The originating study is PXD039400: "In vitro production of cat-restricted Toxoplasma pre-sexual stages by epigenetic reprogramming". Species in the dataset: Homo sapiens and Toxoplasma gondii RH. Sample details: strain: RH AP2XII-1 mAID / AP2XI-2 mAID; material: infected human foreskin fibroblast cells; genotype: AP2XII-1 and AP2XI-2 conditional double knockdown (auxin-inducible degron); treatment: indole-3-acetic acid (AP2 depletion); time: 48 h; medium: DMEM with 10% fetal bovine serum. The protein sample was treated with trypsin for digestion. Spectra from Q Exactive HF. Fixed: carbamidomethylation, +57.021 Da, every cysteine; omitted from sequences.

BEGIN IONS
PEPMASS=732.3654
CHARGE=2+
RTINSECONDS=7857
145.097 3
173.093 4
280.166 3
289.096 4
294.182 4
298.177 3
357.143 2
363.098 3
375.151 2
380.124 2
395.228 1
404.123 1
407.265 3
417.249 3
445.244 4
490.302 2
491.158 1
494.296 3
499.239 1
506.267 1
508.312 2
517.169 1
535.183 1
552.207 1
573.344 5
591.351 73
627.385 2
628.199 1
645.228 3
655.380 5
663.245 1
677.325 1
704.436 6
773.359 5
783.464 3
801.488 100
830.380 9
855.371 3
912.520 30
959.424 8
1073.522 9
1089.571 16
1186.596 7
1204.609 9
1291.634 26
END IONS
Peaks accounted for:
mz,ion
294.182,y2 +FK
407.265,y3 +L
494.296,y4 +S
591.351,y5 +P
704.436,y6 +L
801.488,y7 +P
1089.571,y9 +CQ
1204.609,y10 +D
1291.634,y11 +S
173.093,b2 +TA
375.151,b4 +SD
535.183,b5 +C
663.245,b6 +Q
573.344,y5-H2O
912.520,y8-NH3
1186.596,y10-H2O
357.143,b4-H2O
517.169,b5-H2O
645.228,b6-H2O
855.371,b8-H2O
145.097,a2
280.166,internal-LPS-H2O
289.096,internal-CQ
298.177,internal-LPS
363.098,internal-SDC
395.228,internal-PLPS
404.123,internal-DCQ
445.244,internal-PSLF
491.158,internal-SDCQ
508.312,internal-PLPSL
655.380,internal-PLPSLF
First choice: TASDCQPLPSLFK [firm, 99%]
Modified residues: only the fixed ones | Matched intensity: 87% | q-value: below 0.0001 | Neutral mass: 1462.716 Da | Order taken from the database: T1-A2, F12-K13